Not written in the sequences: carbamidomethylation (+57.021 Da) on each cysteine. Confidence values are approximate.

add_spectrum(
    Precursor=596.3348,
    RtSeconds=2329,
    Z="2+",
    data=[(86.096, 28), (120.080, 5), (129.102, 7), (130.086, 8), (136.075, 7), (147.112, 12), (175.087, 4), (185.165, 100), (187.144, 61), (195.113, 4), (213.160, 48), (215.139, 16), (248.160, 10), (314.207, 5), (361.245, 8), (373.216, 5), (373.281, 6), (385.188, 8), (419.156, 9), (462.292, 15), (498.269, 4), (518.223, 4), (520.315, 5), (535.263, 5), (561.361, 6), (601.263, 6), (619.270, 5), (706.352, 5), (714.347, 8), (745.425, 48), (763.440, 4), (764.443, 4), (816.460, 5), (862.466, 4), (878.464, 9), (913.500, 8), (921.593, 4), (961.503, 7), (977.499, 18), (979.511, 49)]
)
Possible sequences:
1. VITDW[+15.9949]VTITK (strong)
Mods: oxidation on W5
Calculated monoisotopic mass: 1190.6547 Da
Mass error: +0.3 ppm
Share of listed intensity explained: 80%
Backbone bonds with an ion: 8 of 9
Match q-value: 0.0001
Observed mass: 1190.655 Da
Order not shown by the fragments: V1-I2
What each peak is: y1 at 147.112; y2 at 248.160; y3 at 361.245; y4 at 462.292; y5 at 561.361; y6 at 763.440; y7 at 878.464; y8 at 979.511; b2 at 213.160; b3 at 314.207; y1-H2O at 129.102; y1-NH3 at 130.086; y6-H2O at 745.425; y6-H2O(2+) at 373.216; y8-H2O at 961.503; a2 at 185.165; internal IT-CO at 187.144; internal IT at 215.139; internal TDW[+15.9949] at 419.156; internal TDW[+15.9949]V at 518.223; immonium L/I at 86.096

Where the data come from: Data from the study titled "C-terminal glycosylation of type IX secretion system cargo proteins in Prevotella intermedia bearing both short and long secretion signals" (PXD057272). Organism of origin: Prevotella intermedia ATCC 25611 = DSM 20706. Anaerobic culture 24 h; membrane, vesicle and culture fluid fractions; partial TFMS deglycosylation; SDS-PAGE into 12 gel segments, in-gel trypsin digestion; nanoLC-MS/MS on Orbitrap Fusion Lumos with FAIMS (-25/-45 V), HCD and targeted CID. Conditions of this sample: strain: ATCC 25611; medium: brain-heart infusion and tryptic soy broth with hemin, vitamin K and cysteine; time: 24 h growth. Digestion of the proteins employed trypsin. Run on Orbitrap Fusion Lumos.